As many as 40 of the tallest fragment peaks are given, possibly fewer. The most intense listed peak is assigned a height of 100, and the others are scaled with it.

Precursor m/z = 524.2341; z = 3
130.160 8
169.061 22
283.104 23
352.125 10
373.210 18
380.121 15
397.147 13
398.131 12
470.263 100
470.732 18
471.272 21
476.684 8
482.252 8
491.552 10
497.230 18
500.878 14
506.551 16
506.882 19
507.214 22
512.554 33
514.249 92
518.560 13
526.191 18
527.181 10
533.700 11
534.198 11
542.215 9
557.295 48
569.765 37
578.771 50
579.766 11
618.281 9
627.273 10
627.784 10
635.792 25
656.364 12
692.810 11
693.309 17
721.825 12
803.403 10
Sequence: EGNNESHM(+15.99)VSPPEK - almost certain
Modifications: oxidation on M8; Molecular formula: C63H99N19O26S; Bond coverage: 10 of 13; Organism: Homo sapiens; Observed mass: 1569.680 Da; Order not fixed by the main ion series: E1-G2, P12-K14
Interpreted peaks: {"169.061": "b2-H2O", "283.104": "b3-H2O", "373.210": "y3", "397.147": "b4-H2O", "398.131": "b4-NH3", "470.263": "y4", "470.732": "y8++", "482.252": "y9-CH4SO++", "514.249": "y9++", "518.560": "parent-NH3+++", "526.191": "b5-H2O", "542.215": "b10-H2O++", "557.295": "y5", "569.765": "y10-H2O++", "578.771": "y10++", "635.792": "y11++", "656.364": "y6", "692.810": "y12++", "693.309": "y12++ isotope", "803.403": "y7"}

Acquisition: The sample comes from Homo sapiens. The protease used was trypsin. Ion dissociation was performed by HCD.